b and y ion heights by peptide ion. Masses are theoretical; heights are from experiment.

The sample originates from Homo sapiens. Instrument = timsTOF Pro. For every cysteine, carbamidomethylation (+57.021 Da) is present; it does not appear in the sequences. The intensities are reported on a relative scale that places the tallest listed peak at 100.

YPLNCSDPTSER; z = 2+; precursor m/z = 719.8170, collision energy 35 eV
1264.515: 20.1 b11
1178.511: 34.9 y10
1065.427: 44.3 y9
951.384: 21.5 y8
850.340: 26.9 b7
791.353: 8.1 y7
735.313: 37.6 b6
704.321: 26.2 y6
648.281: 55.7 b5
589.294: 100.0 y5
492.241: 49.0 y4
488.250: 30.9 b4
374.207: 40.9 b3
261.123: 40.3 b2

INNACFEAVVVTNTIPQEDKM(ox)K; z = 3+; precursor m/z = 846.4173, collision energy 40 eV
1219.599: 12.8 y10
1118.530: 16.7 b10
1098.537: 28.2 y19++
1063.019: 55.1 y18++
1019.461: 65.4 b9
1004.508: 76.9 y8
920.393: 61.5 b8
909.469: 53.9 y16++
891.424: 64.1 y7
710.361: 91.0 y12++
666.313: 50.0 y5
610.303: 53.9 y10++
537.270: 92.3 y4
446.216: 76.9 y7++
397.689: 92.3 y6++
342.177: 100.0 b3

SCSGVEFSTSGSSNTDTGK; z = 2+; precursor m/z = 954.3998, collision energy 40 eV
1054.465: 77.4 y11
955.383: 71.4 b9
953.417: 77.4 y10
866.385: 63.1 y9
767.303: 100.0 b7
620.234: 76.2 b6
521.257: 65.5 y5
392.123: 70.2 b4
335.102: 77.4 b3

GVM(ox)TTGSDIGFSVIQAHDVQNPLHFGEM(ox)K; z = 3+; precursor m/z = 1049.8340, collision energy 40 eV
1496.202: 23.8 y27++
1422.685: 46.1 y26++
1381.667: 36.2 b14
1372.161: 31.5 y25++
1334.645: 43.8 b25++
1321.637: 40.0 y24++
1293.126: 33.8 y23++
1268.583: 26.1 b13
1249.610: 9.2 y22++
1192.581: 30.8 b23++
1192.097: 40.0 y21++
1169.514: 36.9 b12
1136.039: 74.6 b22++
1135.555: 100.0 y20++
1107.044: 33.1 y19++
1088.519: 26.1 y9
1087.513: 57.7 b21++
1033.510: 7.7 y18++
974.476: 7.7 y8
940.460: 52.3 y16++
935.414: 27.7 b10
883.918: 40.0 y15++
878.392: 20.0 b9
819.888: 46.1 y14++
765.308: 36.2 b8
650.281: 60.0 b7
627.281: 37.7 y5
563.249: 49.2 b6
506.228: 83.8 b5
405.180: 41.5 b4
304.133: 66.9 b3